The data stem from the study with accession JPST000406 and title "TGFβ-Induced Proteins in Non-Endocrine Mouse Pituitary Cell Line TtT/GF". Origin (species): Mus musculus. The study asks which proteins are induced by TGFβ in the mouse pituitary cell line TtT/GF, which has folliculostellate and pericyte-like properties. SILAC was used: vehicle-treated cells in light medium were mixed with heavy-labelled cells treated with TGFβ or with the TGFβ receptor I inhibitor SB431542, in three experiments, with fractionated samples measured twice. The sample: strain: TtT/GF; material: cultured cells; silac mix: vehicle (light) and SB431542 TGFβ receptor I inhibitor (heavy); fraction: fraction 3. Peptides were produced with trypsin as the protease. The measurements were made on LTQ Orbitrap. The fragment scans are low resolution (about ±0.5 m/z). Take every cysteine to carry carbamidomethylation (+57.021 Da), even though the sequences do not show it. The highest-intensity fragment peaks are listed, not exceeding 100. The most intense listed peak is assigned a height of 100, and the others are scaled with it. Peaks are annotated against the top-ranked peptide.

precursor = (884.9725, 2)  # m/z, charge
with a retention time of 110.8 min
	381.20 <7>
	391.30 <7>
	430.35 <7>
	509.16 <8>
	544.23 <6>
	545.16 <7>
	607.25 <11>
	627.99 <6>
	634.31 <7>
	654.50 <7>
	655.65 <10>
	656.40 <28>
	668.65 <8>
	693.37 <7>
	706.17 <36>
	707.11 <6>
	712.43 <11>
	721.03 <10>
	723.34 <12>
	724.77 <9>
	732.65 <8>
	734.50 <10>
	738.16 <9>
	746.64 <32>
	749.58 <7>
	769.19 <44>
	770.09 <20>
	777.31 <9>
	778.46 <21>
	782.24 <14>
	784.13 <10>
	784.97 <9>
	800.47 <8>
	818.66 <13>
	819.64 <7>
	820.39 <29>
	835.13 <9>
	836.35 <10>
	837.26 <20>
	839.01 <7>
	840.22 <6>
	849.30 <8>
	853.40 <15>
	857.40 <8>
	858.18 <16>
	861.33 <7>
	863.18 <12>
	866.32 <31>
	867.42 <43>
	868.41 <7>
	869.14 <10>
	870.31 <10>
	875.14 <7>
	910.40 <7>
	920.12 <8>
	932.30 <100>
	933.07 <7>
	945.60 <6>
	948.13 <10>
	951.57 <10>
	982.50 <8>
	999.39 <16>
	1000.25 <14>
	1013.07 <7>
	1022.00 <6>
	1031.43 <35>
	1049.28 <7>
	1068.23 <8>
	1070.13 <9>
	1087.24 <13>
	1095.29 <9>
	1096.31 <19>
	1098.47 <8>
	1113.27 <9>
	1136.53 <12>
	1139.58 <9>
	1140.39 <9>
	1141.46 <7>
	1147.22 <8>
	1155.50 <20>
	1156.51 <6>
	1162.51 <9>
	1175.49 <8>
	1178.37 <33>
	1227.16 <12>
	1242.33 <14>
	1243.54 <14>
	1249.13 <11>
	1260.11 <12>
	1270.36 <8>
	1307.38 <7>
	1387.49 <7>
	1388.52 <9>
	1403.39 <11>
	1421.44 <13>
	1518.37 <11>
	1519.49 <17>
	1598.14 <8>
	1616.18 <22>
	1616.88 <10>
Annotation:
| m/z | ion |
|---|---|
| 381.20 | y3 |
| 509.16 | y4 |
| 769.19 | y6 |
| 932.30 | y7 |
| 1031.43 | y8 |
| 1178.37 | y9 |
| 1307.38 | y10 |
| 1421.44 | y11 |
| 738.16 | b6 |
| 837.26 | b7 |
| 1113.27 | b9 |
| 1388.52 | b11 |
| 721.03 | b6-NH3 |
| 1095.29 | b9-H2O |
| 1096.31 | b9-NH3 |
| 1242.33 | b10-H2O |
| 770.09 | y6 13C |
Peptide: ISFNEFVYIFQEVK(+6)
Match confidence: very high
PTMs: a heavy SILAC label on K14
Precursor error: +7.1 ppm
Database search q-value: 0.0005
Protein match: Plastin-3 (Pls3, Q99K51)
Measured neutral mass: 1767.930 Da